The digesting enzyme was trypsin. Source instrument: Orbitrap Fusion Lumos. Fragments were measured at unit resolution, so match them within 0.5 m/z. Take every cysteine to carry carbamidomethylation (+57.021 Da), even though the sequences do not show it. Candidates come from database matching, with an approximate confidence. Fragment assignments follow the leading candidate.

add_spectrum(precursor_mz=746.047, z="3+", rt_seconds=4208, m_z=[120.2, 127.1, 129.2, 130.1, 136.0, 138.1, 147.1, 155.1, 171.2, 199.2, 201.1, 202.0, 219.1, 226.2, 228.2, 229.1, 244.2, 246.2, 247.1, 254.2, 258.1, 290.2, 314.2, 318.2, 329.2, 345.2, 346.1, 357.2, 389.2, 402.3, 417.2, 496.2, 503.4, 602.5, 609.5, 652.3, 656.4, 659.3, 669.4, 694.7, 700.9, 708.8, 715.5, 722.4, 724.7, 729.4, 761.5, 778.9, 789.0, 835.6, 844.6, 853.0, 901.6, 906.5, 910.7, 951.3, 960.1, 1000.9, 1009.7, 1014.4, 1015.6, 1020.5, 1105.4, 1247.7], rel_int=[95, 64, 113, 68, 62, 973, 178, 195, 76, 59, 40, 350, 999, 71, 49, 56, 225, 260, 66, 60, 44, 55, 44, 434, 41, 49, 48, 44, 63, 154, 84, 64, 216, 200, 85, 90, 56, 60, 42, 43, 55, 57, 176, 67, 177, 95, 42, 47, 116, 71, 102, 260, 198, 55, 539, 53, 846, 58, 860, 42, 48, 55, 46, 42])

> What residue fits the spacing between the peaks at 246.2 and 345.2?
Between the peaks lies a gap of 99.0, matching valine (V), for which the residue mass is 99.1.

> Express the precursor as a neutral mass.
Take the m/z, subtract 1.00728, multiply what remains by 3, and you get 2235.119 Da.

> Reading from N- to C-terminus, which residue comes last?
Lysine, written K.

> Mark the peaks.
120.2 is immonium F | 129.2 is y1-H2O | 147.1 is y1 | 201.1 is b2-H2O | 202.0 is y4++ | 219.1 is b2 | 228.2 is y2-H2O | 229.1 is y2-NH3 | 246.2 is y2 | 290.2 is a3 | 318.2 is b3 | 345.2 is y3 | 389.2 is a4 | 402.3 is y4 | 417.2 is b4 | 503.4 is y5 | 602.5 is y6 | 715.5 is y7 | 761.5 is b13++ | 789.0 is y14++ | 844.6 is y8 | 853.0 is y15++ | 901.6 is y9 | 910.7 is y16++ | 960.1 is y17++ | 1009.7 is y18++

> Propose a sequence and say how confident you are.
AM(ox)VVDQFRDQEGEIVTGVVK
Reliability: 99%

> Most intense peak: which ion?
Peak at m/z 219.1, assigned b2: the first 2 residues (AM), charge 1+.